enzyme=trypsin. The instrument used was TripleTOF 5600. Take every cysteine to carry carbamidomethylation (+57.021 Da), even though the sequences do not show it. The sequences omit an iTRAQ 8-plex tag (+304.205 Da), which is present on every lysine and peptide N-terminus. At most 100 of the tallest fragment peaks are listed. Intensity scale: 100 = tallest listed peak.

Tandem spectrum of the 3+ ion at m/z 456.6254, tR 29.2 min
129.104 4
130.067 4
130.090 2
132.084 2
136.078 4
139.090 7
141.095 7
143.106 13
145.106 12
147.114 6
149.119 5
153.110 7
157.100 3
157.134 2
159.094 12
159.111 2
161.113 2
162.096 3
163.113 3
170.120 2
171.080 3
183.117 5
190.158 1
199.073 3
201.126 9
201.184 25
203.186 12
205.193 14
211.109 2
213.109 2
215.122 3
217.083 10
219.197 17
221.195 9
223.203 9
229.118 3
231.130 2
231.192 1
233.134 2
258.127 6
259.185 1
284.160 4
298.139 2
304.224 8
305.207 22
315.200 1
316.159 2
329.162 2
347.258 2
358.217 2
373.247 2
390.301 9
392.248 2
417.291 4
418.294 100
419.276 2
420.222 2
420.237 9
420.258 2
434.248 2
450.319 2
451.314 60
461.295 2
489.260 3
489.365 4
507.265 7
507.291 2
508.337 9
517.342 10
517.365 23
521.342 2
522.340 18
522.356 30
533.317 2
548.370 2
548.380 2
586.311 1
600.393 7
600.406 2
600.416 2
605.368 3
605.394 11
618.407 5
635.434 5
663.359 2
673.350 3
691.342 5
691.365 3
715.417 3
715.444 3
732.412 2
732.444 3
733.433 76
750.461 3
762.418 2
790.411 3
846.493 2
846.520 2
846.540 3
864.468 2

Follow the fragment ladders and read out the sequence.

Since the precursor at m/z 456.6254 has charge 3+, its neutral mass is 1366.854 Da.

y series read C-terminus first; origin at water plus a proton (19.018):
y1 451.314: +432.296 = K(+304.21)
y2 522.356: +71.042 = A
y3 635.434: +113.078 = L/I
y4 750.461: +115.027 = D
Final y -> MH+: 617.40 = an unresolved gap

The b series is read from the N-terminus and starts from a proton (1.007):
b1 418.294: +417.287 = L/I with the terminal +304.21
b2 517.365: +99.071 = V
b3 618.407: +101.042 = T
b4 733.433: +115.026 = D
b5 846.520: +113.087 = L/I
Step from the last b ion to MH+ less water: 503.33 = maybe A + K(+304.21); order not shown

The matched sequence, LVTDLAK, has a theoretical mass of 1366.865 Da. The steps do not tell L from I, so the letters chosen there are not shown by the ladders.

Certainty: very strong
Annotation: y1 at 451.314, y2 at 522.356, y3 at 635.434, y4 at 750.461, b1 at 418.294, b2 at 517.365, b3 at 618.407, b4 at 733.433, b5 at 846.520, y4-18 at 732.444, b3-18 at 600.406, b4-18 at 715.417, a1 at 390.301, a2 at 489.365, int(DL) at 229.118